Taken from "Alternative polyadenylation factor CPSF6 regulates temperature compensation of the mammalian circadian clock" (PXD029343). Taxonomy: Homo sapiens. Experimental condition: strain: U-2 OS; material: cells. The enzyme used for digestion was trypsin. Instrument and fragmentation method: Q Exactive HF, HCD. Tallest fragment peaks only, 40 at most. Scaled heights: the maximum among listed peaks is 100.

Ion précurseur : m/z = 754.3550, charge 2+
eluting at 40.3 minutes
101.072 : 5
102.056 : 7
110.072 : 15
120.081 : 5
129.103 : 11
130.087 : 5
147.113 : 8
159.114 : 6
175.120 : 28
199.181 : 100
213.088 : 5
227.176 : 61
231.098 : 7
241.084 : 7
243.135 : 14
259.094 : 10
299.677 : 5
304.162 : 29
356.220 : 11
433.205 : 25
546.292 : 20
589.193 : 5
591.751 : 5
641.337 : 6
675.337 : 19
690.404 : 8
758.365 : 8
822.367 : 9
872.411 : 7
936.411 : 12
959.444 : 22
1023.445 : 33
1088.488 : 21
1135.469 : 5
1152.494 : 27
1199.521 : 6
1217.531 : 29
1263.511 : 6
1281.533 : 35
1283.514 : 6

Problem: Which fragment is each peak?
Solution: 175.120: y1 +R; 304.162: y2 +E; 433.205: y3 +E; 546.292: y4 +L; 675.337: y5 +E; 822.367: y6 +M[Oxidation]; 936.411: y7 +N; 1023.445: y8 +S; 1152.494: y9 +E; 1281.533: y10 +E; 227.176: b2 +LL; 356.220: b3 +E; 872.411: y7-64; 959.444: y8-64; 1088.488: y9-64; 1135.469: y9-17; 1217.531: y10-64; 1263.511: y10-18; 199.181: a2; 231.098: internal-EE-28; 241.084: internal-EE-18; 243.135: internal-LE; 259.094: internal-EE; 102.056: imm E

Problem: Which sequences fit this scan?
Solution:
1. LLEESNM[Oxidation]ELEER (firm, 99%)

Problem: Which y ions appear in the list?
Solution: y1, y2, y3, y4, y5, y6, y7, y8, y9 and y10.

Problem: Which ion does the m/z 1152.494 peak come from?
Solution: m/z 1152.494 corresponds to y9, i.e. the last 9 residues (ESNMELEER), charge 1+.

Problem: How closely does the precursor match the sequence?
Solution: Error +5.5 ppm vs. calculated m/z 754.3509.

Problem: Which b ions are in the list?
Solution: b2 and b3.